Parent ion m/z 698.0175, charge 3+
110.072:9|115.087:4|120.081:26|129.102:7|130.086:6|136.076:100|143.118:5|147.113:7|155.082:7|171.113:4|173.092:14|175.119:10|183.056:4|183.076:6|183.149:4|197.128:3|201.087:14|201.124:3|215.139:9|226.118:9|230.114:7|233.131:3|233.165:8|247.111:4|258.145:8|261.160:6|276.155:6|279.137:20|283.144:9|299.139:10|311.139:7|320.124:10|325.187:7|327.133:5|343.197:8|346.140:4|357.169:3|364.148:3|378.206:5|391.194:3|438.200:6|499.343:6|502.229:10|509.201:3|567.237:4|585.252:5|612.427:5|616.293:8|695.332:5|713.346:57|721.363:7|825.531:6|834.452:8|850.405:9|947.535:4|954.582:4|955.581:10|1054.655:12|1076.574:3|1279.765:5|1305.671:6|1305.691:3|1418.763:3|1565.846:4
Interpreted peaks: y1 +K (147.113); y2 +E (276.155); y5 +PQD (616.293); y6 +P (713.346); y7 +H (850.405); y9 +LL (1076.574); y11 +TQ (1305.671); y12 +L (1418.763); b2 +EA (201.087); b3 +Y (364.148); y1-H2O (129.102); y1-NH3 (130.086); y2-H2O (258.145); y6-H2O (695.332); b2-H2O (183.076); b3-H2O (346.140); b4-H2O (509.201); a2 (173.092); internal LT-H2O (197.128); internal LT (215.139); internal PQ (226.118); internal TQ (230.114); internal FL-CO (233.165); internal FL (261.160); internal YF-CO (283.144); internal YY-CO (299.139); internal YF (311.139); internal LTQ-H2O (325.187); internal YY (327.133); internal LTQ (343.197); internal PPQD (438.200); internal PPQDE (567.237); immonium H (110.072); immonium F (120.081); immonium Y (136.076)
Peptide: EAYYFLTQLLHPPQDEK
Confidence in the match: 99%
Other possibilities: none
Formula: C98H142N22O29; Calculated mass: 2091.0313 Da; Intensity explained: 69%; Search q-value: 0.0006; Protein's organism: Spodoptera frugiperda; Neutral mass: 2091.031 Da; Stretches of unproven order: E1-A2, Y4-F5, T7-Q8, P13-D15

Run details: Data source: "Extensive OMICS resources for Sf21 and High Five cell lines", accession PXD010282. The study's record names Spodoptera frugiperda and Trichoplusia ni. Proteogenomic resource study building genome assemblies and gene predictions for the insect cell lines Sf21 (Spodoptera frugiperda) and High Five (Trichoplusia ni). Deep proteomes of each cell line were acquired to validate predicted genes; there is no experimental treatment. Protein digestion was performed with trypsin. Fragment m/z values are singly charged equivalents where a charge could be assigned, and as recorded otherwise.